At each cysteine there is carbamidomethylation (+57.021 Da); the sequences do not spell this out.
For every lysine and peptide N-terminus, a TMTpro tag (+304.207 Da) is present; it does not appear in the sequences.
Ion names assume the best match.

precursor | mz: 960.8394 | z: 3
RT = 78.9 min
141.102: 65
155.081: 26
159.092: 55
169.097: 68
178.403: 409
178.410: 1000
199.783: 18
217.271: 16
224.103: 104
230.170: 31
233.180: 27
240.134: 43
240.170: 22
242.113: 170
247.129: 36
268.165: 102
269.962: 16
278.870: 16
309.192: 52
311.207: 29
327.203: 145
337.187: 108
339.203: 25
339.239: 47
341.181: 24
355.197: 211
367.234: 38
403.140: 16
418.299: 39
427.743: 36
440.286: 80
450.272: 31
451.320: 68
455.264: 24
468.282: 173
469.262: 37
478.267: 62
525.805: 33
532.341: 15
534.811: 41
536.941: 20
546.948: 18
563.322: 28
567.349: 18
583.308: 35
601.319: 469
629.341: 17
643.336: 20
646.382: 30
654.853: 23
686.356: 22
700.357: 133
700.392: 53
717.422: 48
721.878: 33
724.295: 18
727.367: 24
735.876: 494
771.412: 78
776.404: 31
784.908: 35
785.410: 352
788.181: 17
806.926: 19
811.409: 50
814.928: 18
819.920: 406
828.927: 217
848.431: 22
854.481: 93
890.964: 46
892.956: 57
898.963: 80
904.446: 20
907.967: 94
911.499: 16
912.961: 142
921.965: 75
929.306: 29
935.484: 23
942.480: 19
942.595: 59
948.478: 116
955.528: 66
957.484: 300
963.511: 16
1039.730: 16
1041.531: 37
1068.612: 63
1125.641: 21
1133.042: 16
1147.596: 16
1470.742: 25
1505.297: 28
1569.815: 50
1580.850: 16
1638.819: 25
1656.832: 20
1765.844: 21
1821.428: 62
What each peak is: 247.129 y(2) +ID, 601.319 y(6), 700.392 y(7) +V, 418.299 b(1) +I, 532.341 b(2) +N, 646.382 b(3) +N, 717.422 b(4) +A, 854.481 b(5) +H, 427.743 b(5)^2, 955.528 b(6) +T, 478.267 b(6)^2, 1068.612 b(7) +I, 534.811 b(7)^2, 1125.641 b(8) +G, 563.322 b(8)^2, 643.336 b(9)^2 +C, 700.357 b(10)^2 +N, 1470.742 b(11) +A, 735.876 b(11)^2, 1569.815 b(12) +V, 785.410 b(12)^2, 1656.832 b(13) +S, 828.927 b(13)^2, 921.965 b(14)^2 +W, 957.484 b(15)^2 +A, 1041.531 b(17)^2 +PA, 583.308 y(6)-H2O, 469.262 b(6)-H2O^2, 525.805 b(7)-H2O^2, 727.367 b(11)-NH3^2, 776.404 b(12)-H2O^2, 819.920 b(13)-H2O^2, 912.961 b(14)-H2O^2, 948.478 b(15)-H2O^2, 141.102 internal AP-CO, 155.081 internal PG, 169.097 internal AP, 224.103 internal PGS-H2O, 240.134 internal APA, 242.113 internal PGS, 268.165 internal PAV, 339.203 internal APAV, 341.181 internal VPGS, 355.197 internal PGSL, 367.234 internal PAVV, 403.140 internal GCNA, 468.282 internal PGSLI, 159.092 immonium W
Peptide: INNAHTIGCNAVSWAPAVVPGSLID (high, 99%)
Modified residues: only the fixed ones
Elemental formula: C121[13C]7H203N33[15N]2O38S
Theoretical neutral mass: 2879.4925 Da
Source protein: Protein SEC13 homolog (SEC13, P55735)
Organism: Homo sapiens
Measured neutral mass: 2879.496 Da

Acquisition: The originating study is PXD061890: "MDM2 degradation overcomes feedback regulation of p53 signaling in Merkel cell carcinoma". Sample source (organism): Homo sapiens. The protein sample was treated with trypsin for digestion. The spectra come from Orbitrap Fusion Lumos, and fragmentation was by HCD.